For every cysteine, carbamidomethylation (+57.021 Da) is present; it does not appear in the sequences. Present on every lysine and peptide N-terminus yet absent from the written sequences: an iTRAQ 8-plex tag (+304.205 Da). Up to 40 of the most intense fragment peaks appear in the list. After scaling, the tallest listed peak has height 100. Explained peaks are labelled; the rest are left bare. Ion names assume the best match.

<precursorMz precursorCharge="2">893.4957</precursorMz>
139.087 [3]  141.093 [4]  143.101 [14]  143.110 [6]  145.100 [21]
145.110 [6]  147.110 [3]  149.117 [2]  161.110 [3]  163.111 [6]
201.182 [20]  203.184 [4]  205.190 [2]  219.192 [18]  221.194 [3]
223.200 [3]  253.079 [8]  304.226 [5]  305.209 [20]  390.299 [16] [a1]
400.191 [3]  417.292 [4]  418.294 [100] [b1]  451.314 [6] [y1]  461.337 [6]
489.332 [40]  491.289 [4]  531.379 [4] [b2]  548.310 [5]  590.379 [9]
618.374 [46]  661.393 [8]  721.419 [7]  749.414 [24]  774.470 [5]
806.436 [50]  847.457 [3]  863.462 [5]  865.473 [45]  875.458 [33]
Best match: LLGPCMDLMK (probable, 90%)
Precursor error: -2.5 ppm
Share of listed intensity explained: 22%
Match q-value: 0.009
Source protein: cAMP-dependent protein kinase type II regulatory subunit (C7M84_015399, A0A3R7Q288)
Taxon: Penaeus vannamei
Observed mass: 1784.977 Da
Stretches of unproven order: G3-M9

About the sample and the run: The sample comes from Penaeus vannamei. Experimental condition: material: hepatopancreas; treatment: white spot syndrome virus infection; time: 12 h post infection. Protease for the digest: trypsin. The mass spectrometer was Q Exactive HF.